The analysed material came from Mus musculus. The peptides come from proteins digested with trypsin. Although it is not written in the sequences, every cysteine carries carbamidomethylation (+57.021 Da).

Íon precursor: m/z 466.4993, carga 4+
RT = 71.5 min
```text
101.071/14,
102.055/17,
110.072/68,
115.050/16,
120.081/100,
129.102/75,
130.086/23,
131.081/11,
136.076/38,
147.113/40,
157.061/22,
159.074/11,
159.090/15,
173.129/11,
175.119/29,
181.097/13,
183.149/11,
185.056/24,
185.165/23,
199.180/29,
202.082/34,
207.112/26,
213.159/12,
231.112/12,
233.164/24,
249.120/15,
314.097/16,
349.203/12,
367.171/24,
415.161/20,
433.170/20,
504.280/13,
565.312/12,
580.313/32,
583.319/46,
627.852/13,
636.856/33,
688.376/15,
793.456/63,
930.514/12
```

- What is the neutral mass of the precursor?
  Result 1861.968 Da; calc: (m/z − 1.00728) × 4.

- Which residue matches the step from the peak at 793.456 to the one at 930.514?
  Peak-to-peak difference 137.058; matches histidine (H), residue mass 137.059.

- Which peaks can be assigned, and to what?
  imm F at 120.081, y1-H2O at 129.102, imm H at 110.072, y7 at 793.456, y5 at 583.319, y1 at 147.113, b2 at 202.082, y11++ at 636.856, y10++ at 580.313, b2-NH3 at 185.056, TQH internal at 367.171, y1-NH3 at 130.086, imm E at 102.055, b3-NH3 at 314.097, imm Q at 101.071, y11-H2O++ at 627.852, y8 at 930.514, y5-H2O at 565.312

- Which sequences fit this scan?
  - SNEFIITQHPLPHTTK, probability 0.99

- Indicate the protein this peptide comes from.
  Receptor-type tyrosine-protein phosphatase gamma (Ptprg, Q05909), residues 1214 to 1229.

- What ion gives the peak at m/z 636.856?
  The peak at m/z 636.856 is y11++: the last 11 residues (ITQHPLPHTTK), charge 2+.

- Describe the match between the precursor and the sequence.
  The calculated m/z equals 466.4994; accordingly, the error equals -0.3 ppm.